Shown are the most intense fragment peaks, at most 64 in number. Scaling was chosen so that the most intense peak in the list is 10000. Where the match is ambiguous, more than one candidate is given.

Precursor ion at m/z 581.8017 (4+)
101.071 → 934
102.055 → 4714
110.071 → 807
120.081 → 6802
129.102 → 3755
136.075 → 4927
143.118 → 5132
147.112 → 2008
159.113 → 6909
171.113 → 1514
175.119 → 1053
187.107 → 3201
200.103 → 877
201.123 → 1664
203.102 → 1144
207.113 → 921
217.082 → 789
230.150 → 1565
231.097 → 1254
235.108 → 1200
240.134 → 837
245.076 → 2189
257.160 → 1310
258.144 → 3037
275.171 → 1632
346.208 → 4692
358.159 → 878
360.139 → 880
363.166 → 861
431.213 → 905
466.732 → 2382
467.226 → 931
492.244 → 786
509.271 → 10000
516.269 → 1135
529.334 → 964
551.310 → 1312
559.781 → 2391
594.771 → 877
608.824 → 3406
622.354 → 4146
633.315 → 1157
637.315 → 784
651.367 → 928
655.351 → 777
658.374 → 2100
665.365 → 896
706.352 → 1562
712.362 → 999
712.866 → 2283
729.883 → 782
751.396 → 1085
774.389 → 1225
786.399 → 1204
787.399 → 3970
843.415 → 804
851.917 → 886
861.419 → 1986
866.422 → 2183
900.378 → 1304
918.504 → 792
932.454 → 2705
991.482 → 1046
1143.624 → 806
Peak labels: 147.11 is y(1) +K, 275.17 is y(2) +Q, 346.21 is y(3) +A, 509.27 is y(4) +Y, 622.35 is y(5) +L, 751.40 is y(6) +E, 866.42 is y(7) +D, 187.11 is b(2) +SV, 529.33 is b(5) +TKL, 658.37 is b(6) +E, 551.31 is b(10)++, 608.82 is b(11)++ +D, 665.37 is b(12)++ +L, 729.88 is b(13)++ +E, 787.40 is b(14)++ +D, 851.92 is b(15)++ +E, 129.10 is y(1)-H2O, 257.16 is y(2)-H2O, 258.14 is y(2)-NH3, 492.24 is y(4)-NH3, 843.42 is b(15)-NH3++, 159.11 is a(2), 200.10 is int(AQ), 201.12 is int(VT), 207.11 is int(YA-CO), 217.08 is int(ED-CO), 230.15 is int(TK), 235.11 is int(YA), 245.08 is int(ED), 358.16 is int(DLE), 363.17 is int(YAQ), 101.07 is imm Q, 102.06 is imm E, 136.08 is imm Y
Likeliest peptide: SVTKLEKSIDDLEDELYAQK, probability 99%
Precursor error: -0.8 ppm
Cleavages seen: 13 of 19
Protein: Tropomyosin alpha-1 chain (TPM1, P09493)
Protein positions: 245-264
Protein's organism: Homo sapiens
Observed mass: 2323.178 Da

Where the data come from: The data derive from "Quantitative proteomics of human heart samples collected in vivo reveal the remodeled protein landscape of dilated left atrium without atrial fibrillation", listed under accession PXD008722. Species: Homo sapiens. The sample: material: right atrium biopsy; clinical group: mitral valve regurgitation; fraction: 2. enzyme=trypsin. Fragment spectra were generated by HCD and measured on Q Exactive.